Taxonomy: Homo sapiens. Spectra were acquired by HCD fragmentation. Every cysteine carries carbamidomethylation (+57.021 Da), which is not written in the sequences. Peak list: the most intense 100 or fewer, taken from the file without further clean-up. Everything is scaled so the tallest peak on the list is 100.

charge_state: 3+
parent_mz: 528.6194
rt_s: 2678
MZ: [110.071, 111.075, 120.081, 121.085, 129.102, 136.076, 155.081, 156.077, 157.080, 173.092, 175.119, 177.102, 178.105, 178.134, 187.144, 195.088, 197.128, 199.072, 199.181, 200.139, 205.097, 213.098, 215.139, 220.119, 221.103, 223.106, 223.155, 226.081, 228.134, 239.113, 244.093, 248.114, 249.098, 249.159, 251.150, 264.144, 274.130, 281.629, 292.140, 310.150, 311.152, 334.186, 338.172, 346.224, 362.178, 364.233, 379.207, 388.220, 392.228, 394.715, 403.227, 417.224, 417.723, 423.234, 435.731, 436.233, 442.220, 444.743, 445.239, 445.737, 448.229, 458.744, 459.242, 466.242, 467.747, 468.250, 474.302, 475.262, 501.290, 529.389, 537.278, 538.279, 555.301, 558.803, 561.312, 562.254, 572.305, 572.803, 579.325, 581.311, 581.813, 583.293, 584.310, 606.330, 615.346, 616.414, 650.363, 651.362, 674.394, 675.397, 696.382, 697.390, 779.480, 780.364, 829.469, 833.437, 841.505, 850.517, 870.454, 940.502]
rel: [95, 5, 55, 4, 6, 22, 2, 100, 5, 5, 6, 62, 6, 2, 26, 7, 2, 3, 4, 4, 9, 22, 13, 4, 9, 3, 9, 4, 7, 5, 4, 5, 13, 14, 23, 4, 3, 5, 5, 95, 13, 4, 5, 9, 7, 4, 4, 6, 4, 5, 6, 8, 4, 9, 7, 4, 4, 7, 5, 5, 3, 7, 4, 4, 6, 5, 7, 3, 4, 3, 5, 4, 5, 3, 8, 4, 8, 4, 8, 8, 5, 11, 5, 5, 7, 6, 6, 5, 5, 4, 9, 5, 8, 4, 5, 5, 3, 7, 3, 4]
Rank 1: GFQHLLHTLNLPGH (99%)
Mods: none
Chemical formula: C73H110N22O18
Theoretical neutral mass: 1582.8368 Da
Bond coverage: 10 of 13
Observed mass: 1582.836 Da
Fragment ions:
immonium H: 110.071
immonium H iso1: 111.075
immonium F: 120.081
immonium F iso1: 121.085
int. PG: 155.081
y1: 156.077
y1 iso1: 157.080
a2: 177.102
a2 iso1: 178.105
int. TL-CO: 187.144
y2-H2O: 195.088
int. TL-H2O: 197.128
int. LN-CO: 200.139
b2: 205.097
y2: 213.098
int. TL: 215.139
int. HT-H2O: 221.103
int. HL-CO: 223.155
int. LN: 228.134
int. HT: 239.113
int. HL: 251.150
y3-H2O: 292.140
y3: 310.150
y3 iso1: 311.152
int. HLL: 364.233
int. QHL: 379.207
b7++: 417.224
b7++ iso1: 417.723
y4: 423.234
y8-H2O++: 435.731
y8-H2O++ iso1: 436.233
b8-H2O++: 458.744
b8-H2O++ iso1: 459.242
int. HTLN: 466.242
b8++: 467.747
b8++ iso1: 468.250
int. HLLH: 501.290
y5: 537.278
a5: 555.301
b10-H2O++: 572.305
b10-H2O++ iso1: 572.803
b10++: 581.311
b10++ iso1: 581.813
b5: 583.293
y6: 650.363
b6: 696.382
b6 iso1: 697.390
b7: 833.437
y8-H2O: 870.454